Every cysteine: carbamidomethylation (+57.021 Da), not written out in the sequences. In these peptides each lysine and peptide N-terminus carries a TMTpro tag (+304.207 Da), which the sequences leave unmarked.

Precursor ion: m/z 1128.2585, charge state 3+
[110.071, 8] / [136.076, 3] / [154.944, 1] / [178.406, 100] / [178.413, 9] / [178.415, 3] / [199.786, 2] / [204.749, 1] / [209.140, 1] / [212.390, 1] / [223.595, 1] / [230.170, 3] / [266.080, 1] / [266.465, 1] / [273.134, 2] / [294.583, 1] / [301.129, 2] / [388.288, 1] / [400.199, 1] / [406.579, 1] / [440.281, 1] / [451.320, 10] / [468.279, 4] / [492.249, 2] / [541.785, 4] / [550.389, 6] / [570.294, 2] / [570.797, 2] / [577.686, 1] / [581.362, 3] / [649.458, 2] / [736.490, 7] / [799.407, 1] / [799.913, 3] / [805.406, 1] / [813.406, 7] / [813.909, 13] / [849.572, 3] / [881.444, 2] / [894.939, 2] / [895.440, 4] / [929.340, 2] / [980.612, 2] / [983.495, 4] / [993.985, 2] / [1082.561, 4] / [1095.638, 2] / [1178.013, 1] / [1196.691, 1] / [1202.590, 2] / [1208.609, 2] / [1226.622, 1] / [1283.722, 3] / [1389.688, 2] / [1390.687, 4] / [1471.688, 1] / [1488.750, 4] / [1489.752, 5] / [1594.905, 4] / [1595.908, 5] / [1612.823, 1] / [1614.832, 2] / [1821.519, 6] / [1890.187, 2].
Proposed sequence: YIGGCQVGSYVHYPTISTDMLSVVK - near certain, 99%
Modified residues: only the fixed ones
Formula: C140[13C]14H242N32[15N]4O44S2
From protein: GDP-Man:Man(3)GlcNAc(2)-PP-Dol alpha-1,2-mannosyltransferase (ALG11, Q2TAA5)
Protein's organism: Homo sapiens
Order not fixed by the main ion series: G3-Q6, G8-S9, P14-T15
Peaks accounted for: y1 (451.320); y2 (550.389); y3 (649.458); y4 (736.490); y5 (849.572); y6 (980.612); y7 (1095.638); y8 (1196.691); y9 (1283.722); y12 (1594.905); b1 (468.279); b2 (581.362); b6 (983.495); b7 (1082.561); b9 (1226.622); b10 (1389.688); b11 (1488.750); b12²⁺ (813.406); b13²⁺ (894.939); b15²⁺ (993.985); b9-H2O (1208.609); a1 (440.281); int(YVH) (400.199); immonium H (110.071); immonium Y (136.076); b10 M+1 (1390.687); b11 M+1 (1489.752); y12 M+1 (1595.908)

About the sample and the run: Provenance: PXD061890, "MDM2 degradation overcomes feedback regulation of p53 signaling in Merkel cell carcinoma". This sample is of Homo sapiens origin. The protein sample was treated with trypsin for digestion. These are HCD spectra acquired on Orbitrap Fusion Lumos.